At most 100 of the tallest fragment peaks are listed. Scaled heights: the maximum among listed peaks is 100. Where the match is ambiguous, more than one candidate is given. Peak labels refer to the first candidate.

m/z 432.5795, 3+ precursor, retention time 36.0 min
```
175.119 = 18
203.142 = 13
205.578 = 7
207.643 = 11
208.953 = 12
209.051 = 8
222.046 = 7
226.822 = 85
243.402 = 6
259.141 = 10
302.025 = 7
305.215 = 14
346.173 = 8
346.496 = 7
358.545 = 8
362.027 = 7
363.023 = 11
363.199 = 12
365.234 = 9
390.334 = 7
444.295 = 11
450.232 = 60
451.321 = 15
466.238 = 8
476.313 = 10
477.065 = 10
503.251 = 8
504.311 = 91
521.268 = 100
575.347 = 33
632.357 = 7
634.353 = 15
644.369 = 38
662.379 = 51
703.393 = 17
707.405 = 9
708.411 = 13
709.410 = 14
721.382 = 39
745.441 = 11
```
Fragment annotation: 175.119 y1+, 363.199 y3+, 450.232 y4+, 521.268 y5+, 634.353 y6+, 721.382 y7+, 504.311 b2+, 575.347 b3+, 662.379 b4+, 259.141 y2-NH3+, 346.173 y3-NH3+, 503.251 y5-H2O+, 644.369 b4-H2O+, 476.313 a2+, 305.215 intact tag
Putative peptide: (tmtpro)-QAASLASSTR
Estimated probability: 99%
Chemical formula: C47[13C]7H95N15[15N]2O19
Matched intensity: 62%
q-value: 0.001
Species: Bdellovibrio bacteriovorus
Residues whose order the peaks leave open: Q1-A2, S8-T9

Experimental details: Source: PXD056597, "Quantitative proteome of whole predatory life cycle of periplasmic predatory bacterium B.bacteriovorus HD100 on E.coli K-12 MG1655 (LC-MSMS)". Sample organism: Bdellovibrio bacteriovorus HD100. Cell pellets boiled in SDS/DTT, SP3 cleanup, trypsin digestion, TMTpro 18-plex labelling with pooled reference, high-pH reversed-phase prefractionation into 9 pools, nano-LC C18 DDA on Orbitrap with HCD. The sample: strain: HD100 and K-12 MG1655; material: cell pellet; genotype: wild type; medium: Ca/HEPES buffer. The proteins had been digested by trypsin. MS/MS acquired on Orbitrap Fusion Lumos.